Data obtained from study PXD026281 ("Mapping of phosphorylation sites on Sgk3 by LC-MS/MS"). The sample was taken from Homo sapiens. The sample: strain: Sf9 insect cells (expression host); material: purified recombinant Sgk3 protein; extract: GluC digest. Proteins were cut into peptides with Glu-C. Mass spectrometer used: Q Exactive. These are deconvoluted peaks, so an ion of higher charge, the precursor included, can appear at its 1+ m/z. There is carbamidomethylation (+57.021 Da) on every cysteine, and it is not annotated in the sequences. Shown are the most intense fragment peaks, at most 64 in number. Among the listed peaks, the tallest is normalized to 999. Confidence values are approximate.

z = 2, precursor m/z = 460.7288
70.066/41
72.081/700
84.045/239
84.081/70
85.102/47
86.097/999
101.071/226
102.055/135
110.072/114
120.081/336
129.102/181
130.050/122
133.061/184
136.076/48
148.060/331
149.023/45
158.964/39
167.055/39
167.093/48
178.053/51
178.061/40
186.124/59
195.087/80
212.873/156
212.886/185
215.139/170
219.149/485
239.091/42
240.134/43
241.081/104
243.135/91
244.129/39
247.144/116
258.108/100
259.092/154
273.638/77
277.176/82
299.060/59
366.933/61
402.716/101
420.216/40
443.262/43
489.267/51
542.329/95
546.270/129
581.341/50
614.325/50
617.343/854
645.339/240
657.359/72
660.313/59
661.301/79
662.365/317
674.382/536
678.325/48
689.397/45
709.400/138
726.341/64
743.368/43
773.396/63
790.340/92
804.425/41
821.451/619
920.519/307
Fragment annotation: 148.060 [y1 +E], 678.325 [y5], 243.135 [b2 +IE], 546.270 [b4 +RM[Oxidation]], 273.638 [b4^2+], 645.339 [b5 +V], 773.396 [b6 +Q], 130.050 [y1-H2O], 258.108 [y2-H2O], 259.092 [y2-NH3], 614.325 [y5-CH4SO], 660.313 [y5-H2O], 661.301 [y5-NH3], 743.368 [y6-CH4SO], 790.340 [y6-NH3], 581.341 [b5-CH4SO], 709.400 [b6-CH4SO], 215.139 [a2], 617.343 [a5], 72.081 [imm(V)], 84.045 [imm(E-H2O)], 86.097 [imm(L/I)], 101.071 [imm(Q)], 102.055 [imm(E)]
Matches:
1) IERM[Oxidation]VQE - firm, 98%
Mods: oxidation on M4 | Chemical formula: C37H65N11O14S | Calculated mass: 919.4433 Da | Cleavages seen: 4 of 6 | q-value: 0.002 | Neutral mass: 919.443 Da | Order not shown by the fragments: I1-E2, R3-M4